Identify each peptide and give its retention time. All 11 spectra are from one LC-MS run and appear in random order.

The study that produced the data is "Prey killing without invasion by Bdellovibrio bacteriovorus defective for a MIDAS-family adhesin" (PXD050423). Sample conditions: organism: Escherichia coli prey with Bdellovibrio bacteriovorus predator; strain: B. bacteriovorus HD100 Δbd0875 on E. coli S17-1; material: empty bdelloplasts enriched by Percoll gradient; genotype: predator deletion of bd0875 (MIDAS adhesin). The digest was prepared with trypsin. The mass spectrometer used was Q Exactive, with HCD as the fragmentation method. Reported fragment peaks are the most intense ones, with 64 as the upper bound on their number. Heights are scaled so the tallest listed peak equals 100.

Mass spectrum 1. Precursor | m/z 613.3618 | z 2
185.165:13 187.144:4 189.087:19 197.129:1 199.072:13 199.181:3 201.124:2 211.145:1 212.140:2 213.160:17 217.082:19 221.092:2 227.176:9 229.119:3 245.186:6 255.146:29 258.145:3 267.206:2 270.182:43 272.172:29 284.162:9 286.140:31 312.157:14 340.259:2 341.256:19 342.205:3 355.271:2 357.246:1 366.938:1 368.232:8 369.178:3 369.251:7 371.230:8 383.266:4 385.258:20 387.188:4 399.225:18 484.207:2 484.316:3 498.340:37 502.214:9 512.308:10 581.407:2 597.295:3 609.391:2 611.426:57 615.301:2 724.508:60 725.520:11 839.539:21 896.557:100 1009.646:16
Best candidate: DTIGDIIILPR (prob. 99%)
Matched peaks:
189.09	a2
199.07	b2-H2O
199.18	II-CO internal
201.12	DI-CO internal
211.15	LP internal
217.08	b2
227.18	II internal
229.12	DI internal
255.15	y2-NH3
272.17	y2
286.14	IGD internal
312.16	b3-H2O
340.26	III internal
342.21	DII internal
368.23	y3-NH3
369.18	b4-H2O
385.26	y3
387.19	b4
399.23	IGDI internal
484.21	b5-H2O
498.34	y4
502.21	b5
597.30	b6-H2O
611.43	y5
615.30	b6
724.51	y6
839.54	y7
896.56	y8
1009.65	y9
Eluted at 85.8 min

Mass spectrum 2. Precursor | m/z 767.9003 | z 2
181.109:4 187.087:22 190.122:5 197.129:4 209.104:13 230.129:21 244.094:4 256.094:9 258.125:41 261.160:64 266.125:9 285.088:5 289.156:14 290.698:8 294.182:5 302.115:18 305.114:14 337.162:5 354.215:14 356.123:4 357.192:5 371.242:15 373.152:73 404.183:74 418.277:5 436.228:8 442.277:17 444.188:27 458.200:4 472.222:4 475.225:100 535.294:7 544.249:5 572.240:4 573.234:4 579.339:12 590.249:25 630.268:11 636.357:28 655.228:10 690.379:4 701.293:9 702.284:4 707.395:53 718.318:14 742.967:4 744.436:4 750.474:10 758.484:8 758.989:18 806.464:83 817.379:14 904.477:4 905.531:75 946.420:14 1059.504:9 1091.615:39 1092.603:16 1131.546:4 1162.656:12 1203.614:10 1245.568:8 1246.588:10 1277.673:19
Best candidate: AWDAWVVAGHAPVR (prob. 99%)
Matched peaks:
181.11	HA-CO internal
197.13	PV internal
209.10	HA internal
230.13	a2
258.13	b2
266.13	AGH internal
302.12	WD internal
337.16	AGHA internal
354.22	y3-NH3
357.19	AWV internal
371.24	y3
373.15	b3
442.28	y4
444.19	b4
472.22	DAWV internal
579.34	y5
630.27	b5
636.36	y6
690.38	y7-NH3
707.40	y7
806.46	y8
905.53	y9
1091.62	y10
1162.66	y11
1277.67	y12
Eluted at 45.8 min

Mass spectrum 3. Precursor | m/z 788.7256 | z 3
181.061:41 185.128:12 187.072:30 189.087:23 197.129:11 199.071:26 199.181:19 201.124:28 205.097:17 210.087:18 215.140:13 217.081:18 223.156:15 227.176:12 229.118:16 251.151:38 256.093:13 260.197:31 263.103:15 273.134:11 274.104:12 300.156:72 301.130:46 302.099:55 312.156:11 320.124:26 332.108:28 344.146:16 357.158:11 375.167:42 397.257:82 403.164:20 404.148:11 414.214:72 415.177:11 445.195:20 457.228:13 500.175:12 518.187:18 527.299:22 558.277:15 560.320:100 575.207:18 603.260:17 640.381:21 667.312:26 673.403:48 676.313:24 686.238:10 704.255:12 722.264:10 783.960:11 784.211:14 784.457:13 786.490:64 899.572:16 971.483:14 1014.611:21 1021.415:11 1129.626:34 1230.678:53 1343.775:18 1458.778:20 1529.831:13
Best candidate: ESGFDGELADLTDDILIYHLK (prob. 99%)
Matched peaks:
185.13	LA internal
187.07	GE internal
189.09	a2
197.13	LT-H2O internal
199.07	b2-H2O
199.18	IL-CO internal
201.12	DL-CO internal
205.10	GF internal
215.14	LT internal
217.08	b2
223.16	HL-CO internal
227.18	IL internal
229.12	DL internal
251.15	HL internal
256.09	b3-H2O
260.20	y2
263.10	FD internal
273.13	YH-CO internal
274.10	b3
300.16	GEL internal
301.13	YH internal
302.10	DGE internal
320.12	GFD internal
332.11	TDD internal
344.15	DDI internal
397.26	y3
403.16	b4-H2O
414.21	IYH internal
445.20	DLTD internal
457.23	DDIL internal
518.19	b5-H2O
527.30	LIYH internal
560.32	y4
575.21	b6-H2O
673.40	y5
704.26	b7-H2O
722.26	b7
786.49	y6
899.57	y7
1014.61	y8
1021.42	b10
1129.63	y9
1230.68	y10
1343.78	y11
1458.78	y12
1529.83	y13
Eluted at 122.2 min

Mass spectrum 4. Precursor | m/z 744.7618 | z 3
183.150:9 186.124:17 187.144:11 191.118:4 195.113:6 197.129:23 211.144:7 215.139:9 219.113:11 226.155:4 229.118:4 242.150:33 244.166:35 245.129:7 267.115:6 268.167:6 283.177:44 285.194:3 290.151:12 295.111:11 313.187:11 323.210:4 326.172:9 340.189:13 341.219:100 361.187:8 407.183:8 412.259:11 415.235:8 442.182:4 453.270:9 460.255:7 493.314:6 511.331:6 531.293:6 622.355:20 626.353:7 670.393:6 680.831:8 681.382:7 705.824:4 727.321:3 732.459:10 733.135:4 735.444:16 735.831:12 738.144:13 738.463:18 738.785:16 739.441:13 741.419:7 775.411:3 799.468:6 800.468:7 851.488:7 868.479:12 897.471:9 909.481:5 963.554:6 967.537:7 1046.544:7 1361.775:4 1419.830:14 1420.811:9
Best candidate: AAVAFAPGKPLEIVEIDVAPPK (prob. 99%)
Matched peaks:
226.16	y2-H2O
242.15	b3
244.17	y2
268.17	VAP internal
283.18	PGK internal
285.19	a4
290.15	AFA internal
313.19	b4
323.21	y3-H2O
340.19	PLE internal
341.22	y3
412.26	y4
453.27	PLEI internal
460.26	b5
493.31	PGKPL internal
511.33	y5
531.29	b6
622.36	PGKPLE internal
626.35	y6
681.38	PLEIVE internal
739.44	y7
851.49	y16++
868.48	y8
967.54	y9
Eluted at 78.6 min

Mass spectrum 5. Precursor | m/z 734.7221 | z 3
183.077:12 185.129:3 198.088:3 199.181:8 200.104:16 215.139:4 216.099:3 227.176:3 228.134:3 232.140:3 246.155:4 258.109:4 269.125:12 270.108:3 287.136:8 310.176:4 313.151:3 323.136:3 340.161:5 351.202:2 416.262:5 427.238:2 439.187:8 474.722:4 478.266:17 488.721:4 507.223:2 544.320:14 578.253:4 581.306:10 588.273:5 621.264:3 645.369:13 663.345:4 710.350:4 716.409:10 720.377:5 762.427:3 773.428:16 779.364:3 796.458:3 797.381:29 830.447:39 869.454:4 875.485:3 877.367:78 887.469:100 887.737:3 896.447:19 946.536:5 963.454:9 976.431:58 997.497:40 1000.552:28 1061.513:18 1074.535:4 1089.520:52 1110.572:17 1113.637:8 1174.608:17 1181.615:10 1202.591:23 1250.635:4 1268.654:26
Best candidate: TRDSQSSDVIIIGGGATGAGIAR (prob. 99%)
Matched peaks:
185.13	IA internal
198.09	SQ-H2O internal
199.18	II-CO internal
216.10	SQ internal
227.18	II internal
228.13	IGG internal
246.16	y2
287.14	GGAT internal
416.26	y4
439.19	b8++
488.72	b9++
544.32	y6
588.27	b5
645.37	y7
716.41	y8
773.43	y9
830.45	y10
869.45	y11-H2O
877.37	b8
887.47	y11
976.43	b9
1000.55	y12
1089.52	b10
1113.64	y13
1174.61	a11
1202.59	b11
Eluted at 30.9 min

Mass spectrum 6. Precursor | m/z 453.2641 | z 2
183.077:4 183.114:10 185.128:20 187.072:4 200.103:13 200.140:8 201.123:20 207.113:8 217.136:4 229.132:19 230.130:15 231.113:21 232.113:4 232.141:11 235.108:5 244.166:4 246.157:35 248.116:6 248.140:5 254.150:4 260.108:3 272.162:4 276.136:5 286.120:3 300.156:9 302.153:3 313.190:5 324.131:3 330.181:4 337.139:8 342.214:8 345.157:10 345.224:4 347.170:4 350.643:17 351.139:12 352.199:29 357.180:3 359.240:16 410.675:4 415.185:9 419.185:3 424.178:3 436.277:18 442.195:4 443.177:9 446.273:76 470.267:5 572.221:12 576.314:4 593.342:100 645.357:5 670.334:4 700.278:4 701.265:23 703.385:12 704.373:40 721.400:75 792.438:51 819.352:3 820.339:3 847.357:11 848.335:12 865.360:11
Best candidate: LAQFSLAR (prob. 99%)
Matched peaks:
183.11	SL-H2O internal
185.13	b2
200.10	AQ internal
201.12	SL internal
207.11	FS-CO internal
229.13	y2-NH3
235.11	FS internal
246.16	y2
248.14	QF-CO internal
254.15	SLA-H2O internal
272.16	SLA internal
276.14	QF internal
313.19	b3
342.21	y3-NH3
347.17	AQF internal
352.20	y6-H2O++
359.24	y3
446.27	y4
576.31	y5-NH3
593.34	y5
703.39	y6-H2O
704.37	y6-NH3
721.40	y6
792.44	y7
Eluted at 27.9 min

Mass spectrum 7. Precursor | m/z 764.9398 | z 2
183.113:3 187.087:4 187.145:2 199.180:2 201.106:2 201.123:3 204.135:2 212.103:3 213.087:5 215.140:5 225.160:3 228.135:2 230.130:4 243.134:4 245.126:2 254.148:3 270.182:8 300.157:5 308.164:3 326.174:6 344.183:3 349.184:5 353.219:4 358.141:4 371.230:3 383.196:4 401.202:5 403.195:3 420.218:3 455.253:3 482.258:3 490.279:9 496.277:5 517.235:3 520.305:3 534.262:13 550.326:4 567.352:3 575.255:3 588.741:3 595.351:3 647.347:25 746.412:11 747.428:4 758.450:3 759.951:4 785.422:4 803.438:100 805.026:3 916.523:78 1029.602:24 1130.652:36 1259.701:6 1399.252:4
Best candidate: VGLETLLGVLNASSR (prob. 99%)
Matched peaks:
187.15	TL-CO internal
215.14	TL internal
228.14	LN internal
243.13	LE internal
245.13	y2-NH3
270.18	b3
300.16	GLE internal
344.18	LET internal
349.18	y3
401.20	GLET internal
403.20	y4-NH3
420.22	y4
482.26	b5-H2O
517.24	y5-NH3
534.26	y5
595.35	b6-H2O
647.35	y6
746.41	y7
785.42	y8-H2O
803.44	y8
916.52	y9
1029.60	y10
1130.65	y11
1259.70	y12
Eluted at 114.0 min

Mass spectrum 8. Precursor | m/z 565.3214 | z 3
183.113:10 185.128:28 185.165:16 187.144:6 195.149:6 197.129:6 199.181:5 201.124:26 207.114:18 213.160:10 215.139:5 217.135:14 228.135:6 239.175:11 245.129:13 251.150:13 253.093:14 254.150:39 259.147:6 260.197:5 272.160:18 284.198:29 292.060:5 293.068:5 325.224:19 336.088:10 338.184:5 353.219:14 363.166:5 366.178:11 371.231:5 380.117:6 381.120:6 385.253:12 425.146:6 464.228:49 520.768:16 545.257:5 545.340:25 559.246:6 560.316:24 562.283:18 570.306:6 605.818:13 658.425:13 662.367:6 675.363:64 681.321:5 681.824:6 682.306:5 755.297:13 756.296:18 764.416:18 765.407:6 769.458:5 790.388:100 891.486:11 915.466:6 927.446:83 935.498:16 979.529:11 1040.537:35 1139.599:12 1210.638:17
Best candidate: GLTVIAVLHDINMAAR (prob. 99%)
Matched peaks:
183.11	TV-H2O internal
185.13	IA internal
185.17	VI-CO internal
187.14	LT-CO internal
197.13	LT-H2O internal
201.12	TV internal
213.16	VI internal
215.14	LT internal
228.14	IN internal
251.15	LH internal
253.09	HD internal
254.15	b3-H2O
272.16	b3
284.20	VIA internal
338.18	y6++
353.22	b4-H2O
366.18	LHD internal
371.23	b4
464.23	y8++
520.77	y9++
545.26	y5-NH3
562.28	y5
570.31	y10++
605.82	y11++
662.37	y12++
675.36	y6
790.39	y7
927.45	y8
1040.54	y9
1139.60	y10
1210.64	y11
Eluted at 93.9 min

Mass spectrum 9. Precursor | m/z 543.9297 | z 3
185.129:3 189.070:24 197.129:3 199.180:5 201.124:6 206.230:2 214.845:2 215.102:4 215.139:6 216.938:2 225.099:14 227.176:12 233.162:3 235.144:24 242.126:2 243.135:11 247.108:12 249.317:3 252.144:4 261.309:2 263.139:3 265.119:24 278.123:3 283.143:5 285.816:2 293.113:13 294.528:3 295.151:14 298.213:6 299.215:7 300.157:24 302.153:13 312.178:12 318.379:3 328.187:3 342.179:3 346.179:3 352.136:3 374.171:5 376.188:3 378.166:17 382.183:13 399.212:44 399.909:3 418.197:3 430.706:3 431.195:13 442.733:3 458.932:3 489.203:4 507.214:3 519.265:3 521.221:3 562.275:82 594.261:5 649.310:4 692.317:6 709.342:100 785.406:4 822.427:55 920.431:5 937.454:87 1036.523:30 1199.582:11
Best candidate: MGLEYVDIFYSHR (prob. 99%)
Matched peaks:
189.07	b2
215.10	VD internal
215.14	LE-CO internal
225.10	SH internal
235.14	YV-CO internal
243.14	LE internal
263.14	YV internal
265.12	EY-CO internal
293.11	EY internal
295.15	y2-NH3
300.16	GLE internal
302.15	b3
312.18	y2
328.19	VDI internal
376.19	DIF internal
378.17	YVD internal
382.18	y3-NH3
399.21	y3
431.20	b4
562.28	y4
594.26	b5
692.32	y5-NH3
709.34	y5
822.43	y6
920.43	y7-NH3
937.45	y7
1036.52	y8
1199.58	y9
Eluted at 73.9 min

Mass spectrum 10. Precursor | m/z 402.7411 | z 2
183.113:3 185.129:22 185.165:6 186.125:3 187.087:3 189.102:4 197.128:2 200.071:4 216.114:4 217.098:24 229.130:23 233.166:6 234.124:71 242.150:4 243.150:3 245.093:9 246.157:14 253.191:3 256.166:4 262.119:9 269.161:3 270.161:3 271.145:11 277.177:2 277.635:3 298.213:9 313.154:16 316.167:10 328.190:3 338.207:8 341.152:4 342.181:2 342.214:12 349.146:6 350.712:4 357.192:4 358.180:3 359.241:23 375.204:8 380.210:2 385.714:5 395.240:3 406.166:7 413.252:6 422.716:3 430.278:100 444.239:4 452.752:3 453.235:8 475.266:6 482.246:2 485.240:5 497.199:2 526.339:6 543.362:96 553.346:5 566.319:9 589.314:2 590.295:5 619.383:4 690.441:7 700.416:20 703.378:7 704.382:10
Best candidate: NFLALAR (prob. 99%)
Matched peaks:
185.13	LA internal
229.13	y2-NH3
234.12	a2
245.09	b2-NH3
246.16	y2
256.17	ALA internal
262.12	b2
298.21	LAL internal
342.21	y3-NH3
357.19	b3-H2O
358.18	b3-NH3
359.24	y3
375.20	b3
413.25	y4-NH3
430.28	y4
526.34	y5-NH3
543.36	y5
Eluted at 35.7 min

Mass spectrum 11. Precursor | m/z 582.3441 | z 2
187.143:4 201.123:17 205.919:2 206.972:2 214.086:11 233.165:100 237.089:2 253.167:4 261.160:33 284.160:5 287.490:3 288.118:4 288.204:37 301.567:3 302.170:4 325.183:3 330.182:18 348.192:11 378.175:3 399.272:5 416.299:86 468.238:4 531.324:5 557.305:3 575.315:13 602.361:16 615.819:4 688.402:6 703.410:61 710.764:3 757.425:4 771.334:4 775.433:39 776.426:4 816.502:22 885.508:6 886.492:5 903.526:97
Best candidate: FLSLTADLRK (prob. 99%)
Matched peaks:
201.12	LS internal
233.17	a2
261.16	b2
284.16	SLT-H2O internal
288.12	TAD internal
302.17	SLT internal
330.18	b3-H2O
348.19	b3
399.27	y3-NH3
416.30	y3
531.32	y4
602.36	y5
703.41	y6
816.50	y7
885.51	y8-H2O
886.49	y8-NH3
903.53	y8
Eluted at 31.6 min